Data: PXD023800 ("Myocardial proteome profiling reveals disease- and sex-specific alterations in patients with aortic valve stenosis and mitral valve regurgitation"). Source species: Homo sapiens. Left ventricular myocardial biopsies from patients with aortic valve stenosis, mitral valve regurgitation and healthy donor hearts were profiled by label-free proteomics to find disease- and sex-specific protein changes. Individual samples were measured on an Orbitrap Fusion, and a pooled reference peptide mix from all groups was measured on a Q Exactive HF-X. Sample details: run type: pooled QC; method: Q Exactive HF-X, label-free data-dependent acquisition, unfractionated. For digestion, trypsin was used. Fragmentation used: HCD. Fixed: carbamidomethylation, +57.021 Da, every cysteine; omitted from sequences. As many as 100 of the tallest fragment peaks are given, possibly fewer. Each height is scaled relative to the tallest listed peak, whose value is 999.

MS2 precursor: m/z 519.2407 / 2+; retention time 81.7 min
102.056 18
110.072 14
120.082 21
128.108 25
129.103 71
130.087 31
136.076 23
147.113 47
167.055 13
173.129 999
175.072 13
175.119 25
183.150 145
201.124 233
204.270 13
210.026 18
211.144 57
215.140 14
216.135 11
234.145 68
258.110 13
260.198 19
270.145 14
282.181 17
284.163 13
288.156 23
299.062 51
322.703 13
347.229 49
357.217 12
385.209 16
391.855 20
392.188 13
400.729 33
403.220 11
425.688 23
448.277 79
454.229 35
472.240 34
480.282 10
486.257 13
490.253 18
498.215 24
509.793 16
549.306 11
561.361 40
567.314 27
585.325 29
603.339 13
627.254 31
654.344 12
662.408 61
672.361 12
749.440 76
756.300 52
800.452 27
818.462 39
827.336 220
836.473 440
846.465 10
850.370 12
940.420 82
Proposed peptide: PLAEEYCR
Estimated confidence: 99%
Also possible: none
Theoretical neutral mass: 1036.4648 Da | Mass error: +2.0 ppm | Explained intensity: 19% | Backbone bonds with an ion: 6 of 7 | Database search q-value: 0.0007 | Protein match: Inactive ADP-ribosyltransferase ARH2 (ADPRHL1, Q8NDY3) | Position in protein: 201-208 | Taxon: Homo sapiens | Residues the ladder does not order: Y6-C7
Matched peaks:
* 175.119 = y1
* 498.215 = y3
* 627.254 = y4
* 756.300 = y5
* 827.336 = y6
* 940.420 = y7
* 211.144 = b2
* 282.181 = b3
* 183.150 = a2
* 102.056 = imm E
* 136.076 = imm Y